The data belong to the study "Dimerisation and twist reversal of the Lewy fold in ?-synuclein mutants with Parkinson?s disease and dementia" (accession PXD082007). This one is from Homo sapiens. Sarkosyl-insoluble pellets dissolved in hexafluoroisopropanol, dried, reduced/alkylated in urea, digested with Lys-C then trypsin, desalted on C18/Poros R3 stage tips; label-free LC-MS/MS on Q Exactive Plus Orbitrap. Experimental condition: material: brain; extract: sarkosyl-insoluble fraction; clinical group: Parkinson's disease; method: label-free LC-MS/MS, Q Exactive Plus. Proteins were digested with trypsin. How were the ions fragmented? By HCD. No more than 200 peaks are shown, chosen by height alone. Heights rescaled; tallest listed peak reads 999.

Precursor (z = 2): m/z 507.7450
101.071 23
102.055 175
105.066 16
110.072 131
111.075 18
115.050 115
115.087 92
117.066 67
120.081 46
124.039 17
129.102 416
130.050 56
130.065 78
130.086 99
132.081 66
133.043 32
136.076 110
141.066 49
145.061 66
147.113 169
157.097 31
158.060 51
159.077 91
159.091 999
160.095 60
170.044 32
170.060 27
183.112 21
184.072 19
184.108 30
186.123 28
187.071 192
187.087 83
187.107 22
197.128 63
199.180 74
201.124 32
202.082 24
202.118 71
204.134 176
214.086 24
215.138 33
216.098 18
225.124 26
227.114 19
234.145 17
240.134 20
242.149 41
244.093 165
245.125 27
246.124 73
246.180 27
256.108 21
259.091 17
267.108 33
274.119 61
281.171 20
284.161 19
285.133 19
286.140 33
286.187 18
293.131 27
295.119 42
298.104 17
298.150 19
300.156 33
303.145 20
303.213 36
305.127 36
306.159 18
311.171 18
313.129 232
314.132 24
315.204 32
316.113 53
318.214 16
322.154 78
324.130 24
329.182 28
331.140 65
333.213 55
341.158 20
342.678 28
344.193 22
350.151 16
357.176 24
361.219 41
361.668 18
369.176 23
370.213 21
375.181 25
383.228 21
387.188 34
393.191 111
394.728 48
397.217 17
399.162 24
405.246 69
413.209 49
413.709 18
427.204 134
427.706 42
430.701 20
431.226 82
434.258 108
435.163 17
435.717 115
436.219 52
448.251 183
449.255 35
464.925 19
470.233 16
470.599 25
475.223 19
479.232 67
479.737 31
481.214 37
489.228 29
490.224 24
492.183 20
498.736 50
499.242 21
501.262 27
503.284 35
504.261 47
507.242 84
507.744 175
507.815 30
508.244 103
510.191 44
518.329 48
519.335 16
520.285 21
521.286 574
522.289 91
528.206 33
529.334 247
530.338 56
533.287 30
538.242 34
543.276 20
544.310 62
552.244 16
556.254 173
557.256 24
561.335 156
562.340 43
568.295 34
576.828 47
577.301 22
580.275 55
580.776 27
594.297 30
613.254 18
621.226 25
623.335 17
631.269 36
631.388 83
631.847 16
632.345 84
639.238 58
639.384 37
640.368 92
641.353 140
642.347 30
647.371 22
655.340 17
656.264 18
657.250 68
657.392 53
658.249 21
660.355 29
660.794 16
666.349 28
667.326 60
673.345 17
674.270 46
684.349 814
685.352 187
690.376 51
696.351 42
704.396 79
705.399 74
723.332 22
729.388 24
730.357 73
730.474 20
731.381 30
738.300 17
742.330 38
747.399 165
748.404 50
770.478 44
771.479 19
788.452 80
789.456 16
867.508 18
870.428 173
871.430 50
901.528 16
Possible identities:
1. GSWYSMRK (prob. 99%)
Mods: none
Error: +0.2 ppm
Backbone bonds with an ion: 7 of 7
Protein's organism: Homo sapiens
Neutral mass: 1013.475 Da
Residues the ladder does not order: none
Fragment assignments:
| m/z | ion |
|---|---|
| 117.066 | a2 |
| 129.102 | y1-H2O |
| 130.086 | y1-NH3 |
| 136.076 | immonium Y |
| 145.061 | b2 |
| 147.113 | y1 |
| 159.091 | immonium W |
| 160.095 | immonium W 13C |
| 246.124 | SW-CO internal |
| 256.108 | SW-H2O internal |
| 274.119 | SW internal |
| 286.187 | y2-NH3 |
| 303.145 | a3 |
| 303.213 | y2 |
| 313.129 | b3-H2O |
| 314.132 | b3-H2O 13C |
| 322.154 | WY-CO internal |
| 331.140 | b3 |
| 342.678 | y5++ |
| 350.151 | WY internal |
| 375.181 | SMR internal |
| 427.204 | y6-NH3++ |
| 427.706 | y6-NH3++ 13C |
| 434.258 | y3 |
| 435.717 | y6++ |
| 436.219 | y6++ 13C |
| 470.233 | y7-H2O++ |
| 479.232 | y7++ |
| 479.737 | y7++ 13C |
| 498.736 | prec-H2O++ |
| 499.242 | prec-H2O++ 13C |
| 504.261 | y4-NH3 |
| 507.744 | prec++ |
| 508.244 | prec++ 13C |
| 521.286 | y4 |
| 522.289 | y4 13C |
| 538.242 | YSMR internal |
| 667.326 | y5-NH3 |
| 684.349 | y5 |
| 685.352 | y5 13C |
| 870.428 | y6 |
| 871.430 | y6 13C |
Apparently also in the isolation window: GGEIQPVSVK [z=2] - b2 115.050, b3 244.093, y2 246.180, y3 333.213, b4 357.176, y5 529.334, y6 657.392, y7 770.478